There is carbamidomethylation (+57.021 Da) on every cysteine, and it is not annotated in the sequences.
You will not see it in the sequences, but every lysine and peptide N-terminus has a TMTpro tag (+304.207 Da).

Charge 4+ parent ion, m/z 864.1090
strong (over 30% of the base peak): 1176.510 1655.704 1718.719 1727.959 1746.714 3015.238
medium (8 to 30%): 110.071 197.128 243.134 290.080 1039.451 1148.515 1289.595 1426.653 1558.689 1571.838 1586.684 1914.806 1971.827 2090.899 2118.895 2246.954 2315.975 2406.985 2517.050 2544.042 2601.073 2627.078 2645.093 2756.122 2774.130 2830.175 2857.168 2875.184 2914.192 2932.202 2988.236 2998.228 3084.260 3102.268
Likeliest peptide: AVCCEDHIHCCPAGFQCHTETGTCEL 99%
Chemical formula: C133[13C]7H214N40[15N]2O48S6
Calculated mass: 3452.4095 Da
Mass error: -0.8 ppm
Termini: one end was not made by the enzyme
Order not fixed by the main ion series: A1-D6, P12-A13, T23-L26
Matched peaks:
mz,ion
1039.451,b_6
1176.510,b_7
1289.595,b_8
1426.653,b_9
1586.684,b_10
1746.714,b_11
1914.806,b_13
1971.827,b_14
2118.895,b_15
2246.954,b_16
2406.985,b_17
2544.042,b_18
2645.093,b_19
2774.130,b_20
2875.184,b_21
2932.202,b_22
243.134,y_2-H2O
2627.078,b_19-H2O
2756.122,b_20-H2O
2857.168,b_21-H2O
2914.192,b_22-H2O
3015.238,b_23-H2O
1148.515,a_7
1558.689,a_10
1718.719,a_11
2090.899,a_15
290.080,int CE
110.071,Imm-H

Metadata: The sample originates from Rattus norvegicus. Cleaved with trypsin. For these measurements the instrument was Q Exactive HF.